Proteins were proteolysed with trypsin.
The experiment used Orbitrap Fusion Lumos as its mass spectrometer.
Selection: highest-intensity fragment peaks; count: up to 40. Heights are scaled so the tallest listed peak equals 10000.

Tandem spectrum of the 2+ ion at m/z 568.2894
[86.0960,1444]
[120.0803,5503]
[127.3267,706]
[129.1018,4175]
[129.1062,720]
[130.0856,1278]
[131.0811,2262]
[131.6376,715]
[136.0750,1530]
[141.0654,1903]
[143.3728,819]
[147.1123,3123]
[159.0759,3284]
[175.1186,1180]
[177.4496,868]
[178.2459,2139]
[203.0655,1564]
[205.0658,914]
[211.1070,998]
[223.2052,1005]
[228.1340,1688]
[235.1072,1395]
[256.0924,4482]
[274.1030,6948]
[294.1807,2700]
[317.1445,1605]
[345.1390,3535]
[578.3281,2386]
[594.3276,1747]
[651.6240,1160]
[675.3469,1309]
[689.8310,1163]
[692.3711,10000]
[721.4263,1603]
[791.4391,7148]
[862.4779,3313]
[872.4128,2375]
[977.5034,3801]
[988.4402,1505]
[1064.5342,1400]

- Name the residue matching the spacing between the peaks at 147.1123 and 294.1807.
  Delta = 147.0684; match: phenylalanine (F) (residue mass 147.0684).

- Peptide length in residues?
  Residue count: 11.

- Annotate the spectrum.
  - 147.1123: y1 +K
- 294.1807: y2 +F
- 578.3281: y5 +GNI
- 692.3711: y6 +N
- 791.4391: y7 +V
- 862.4779: y8 +A
- 977.5034: y9 +D
- 1064.5342: y10 +S
- 159.0759: b2 +AS
- 274.1030: b3 +D
- 345.1390: b4 +A
- 129.1018: y1-H2O
- 130.0856: y1-NH3
- 675.3469: y6-NH3
- 141.0654: b2-H2O
- 256.0924: b3-H2O
- 131.0811: a2
- 317.1445: a4
- 203.0655: internal SD
- 228.1340: internal NI
- 86.0960: L/I immonium
- 120.0803: F immonium

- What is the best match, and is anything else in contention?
  - ASDAVNGNIFK (99%)